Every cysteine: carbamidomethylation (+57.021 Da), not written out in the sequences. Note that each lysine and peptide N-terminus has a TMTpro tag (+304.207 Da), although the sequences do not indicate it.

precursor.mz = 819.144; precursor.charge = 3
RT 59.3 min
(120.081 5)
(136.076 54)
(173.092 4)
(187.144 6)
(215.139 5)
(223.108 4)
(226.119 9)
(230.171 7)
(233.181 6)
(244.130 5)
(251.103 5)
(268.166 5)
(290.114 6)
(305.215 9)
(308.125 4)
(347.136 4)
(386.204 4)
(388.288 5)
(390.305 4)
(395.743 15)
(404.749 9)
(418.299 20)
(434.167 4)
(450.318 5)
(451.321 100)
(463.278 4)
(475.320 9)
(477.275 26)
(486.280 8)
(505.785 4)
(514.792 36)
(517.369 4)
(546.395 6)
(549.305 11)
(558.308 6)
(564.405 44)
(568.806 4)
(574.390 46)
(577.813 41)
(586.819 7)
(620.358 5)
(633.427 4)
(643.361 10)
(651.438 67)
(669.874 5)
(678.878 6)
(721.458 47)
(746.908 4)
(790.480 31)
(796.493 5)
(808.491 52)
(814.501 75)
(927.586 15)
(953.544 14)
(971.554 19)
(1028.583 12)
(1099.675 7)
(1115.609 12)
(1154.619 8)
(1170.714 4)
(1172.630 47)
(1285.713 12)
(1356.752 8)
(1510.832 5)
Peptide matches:
1) IGVFSYGSGLAATLYSLK | 0.99
PTMs: only the fixed ones
Calculated monoisotopic mass: 2454.4019 Da
Explained intensity: 79%
Bonds covered: 16 of 17
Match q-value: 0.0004
Organism: Homo sapiens
Precursor neutral mass: 2454.410 Da
Peak assignments: 451.32 -> y1, 814.50 -> y4, 651.44 -> y3, 136.08 -> immonium Y, 808.49 -> b5, 721.46 -> b4, 1172.63 -> b9, 574.39 -> b3, 564.41 -> y2, 790.48 -> b5-H2O, 477.28 -> int LYSL, 418.30 -> b1, 971.55 -> b6, 927.59 -> y5, 953.54 -> b6-H2O, 1028.58 -> b7, 1285.71 -> b10, 1115.61 -> b8, 475.32 -> b2, 226.12 -> int AAT-H2O, 305.22 -> tag ion, 1154.62 -> b9-H2O, 1356.75 -> b11, 1099.68 -> y7, 187.14 -> int TL-CO, 290.11 -> int SYG-H2O, 546.40 -> a3, 244.13 -> int AAT, 120.08 -> immonium F, 796.49 -> y4-H2O, 251.10 -> int SY, 215.14 -> int TL, 1510.83 -> b13-H2O, 633.43 -> y3-H2O, 1170.71 -> y8, 390.31 -> a1, 223.11 -> int SY-CO, 308.13 -> int SYG, 173.09 -> int AT

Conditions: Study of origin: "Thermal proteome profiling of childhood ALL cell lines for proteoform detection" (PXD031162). organism=Homo sapiens. Thermal proteome profiling of 20 childhood B cell precursor acute lymphoblastic leukemia cell lines was used to detect functional proteoform groups from peptide melting curves and to link proteoform thermal stability to drug sensitivity. Each TMTpro 16-plex set combines eight heating temperatures (41–63 °C) of two cell lines and was deeply fractionated by HiRIEF before LC-MS/MS. Sample conditions: material: cells; health: childhood B cell precursor acute lymphoblastic leukemia; extract: soluble protein after heat treatment; fraction: 56. Proteins were digested with trypsin. The instrument was Q Exactive HF, and the fragmentation method was HCD.